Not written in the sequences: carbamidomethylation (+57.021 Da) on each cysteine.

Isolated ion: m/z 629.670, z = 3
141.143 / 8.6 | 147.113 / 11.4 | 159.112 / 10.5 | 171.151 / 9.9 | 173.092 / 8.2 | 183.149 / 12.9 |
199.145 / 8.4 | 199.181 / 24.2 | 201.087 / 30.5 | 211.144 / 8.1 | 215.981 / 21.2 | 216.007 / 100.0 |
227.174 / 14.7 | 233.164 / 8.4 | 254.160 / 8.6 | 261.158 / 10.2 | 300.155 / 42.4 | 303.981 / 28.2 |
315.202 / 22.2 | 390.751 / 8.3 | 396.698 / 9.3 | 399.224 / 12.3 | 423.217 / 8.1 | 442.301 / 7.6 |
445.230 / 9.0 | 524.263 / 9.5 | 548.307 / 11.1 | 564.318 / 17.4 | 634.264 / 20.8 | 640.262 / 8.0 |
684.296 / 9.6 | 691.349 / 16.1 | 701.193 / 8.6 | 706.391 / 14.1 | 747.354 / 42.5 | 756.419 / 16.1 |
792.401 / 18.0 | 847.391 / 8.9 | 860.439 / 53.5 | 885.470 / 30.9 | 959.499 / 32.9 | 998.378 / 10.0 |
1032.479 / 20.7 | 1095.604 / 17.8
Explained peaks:
147.113 y1
254.160 b2
315.202 y3
396.698 b7++
445.230 b8++
548.307 y10++
691.349 b6
756.419 y7
792.401 b7
885.470 y8
1095.604 y10
Suggested sequence: PRPEPNTPIEAELQPAK
Assignment confidence: confident, 99%
Other contenders: none in contention
Monoisotopic mass: 1885.9898 Da | Matched intensity: 21% | Bond coverage: 8 of 16 | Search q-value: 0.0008 | Organism: Danio rerio | Precursor neutral mass: 1885.988 Da | Residues whose order the peaks leave open: P1-R2, P3-N6, A11-Q14, P15-A16

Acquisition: Organism of origin: Danio rerio. Recorded for this sample: material: photoreceptor outer segments (retina); genotype: bbs1 knockout; time: adult, 5 months; extract: sucrose gradient enriched outer segments. The proteins were cleaved with trypsin. The instrument was Q Exactive HF, and the fragmentation method was HCD.